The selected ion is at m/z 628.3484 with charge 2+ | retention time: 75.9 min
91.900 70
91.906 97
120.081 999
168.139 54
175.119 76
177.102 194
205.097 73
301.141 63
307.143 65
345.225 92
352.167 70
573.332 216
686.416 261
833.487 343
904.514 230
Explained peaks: 120.081 [immonium F], 175.119 [y1], 177.102 [a2], 205.097 [b2], 345.225 [y3], 352.167 [b3], 573.332 [y5], 686.416 [y6], 833.487 [y7], 904.514 [y8]
Putative IDs:
#1 GFFAFILDAVR: almost certain
Modified residues: none | Formula: C62H90N14O14 | Calculated mass: 1254.6761 Da | Precursor mass error: +4.9 ppm | Intensity explained: 88% | Cleavages seen: 7 of 10

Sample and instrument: Protein digestion was performed with trypsin. Fragmentation was carried out by HCD, with Q Exactive HF as the instrument.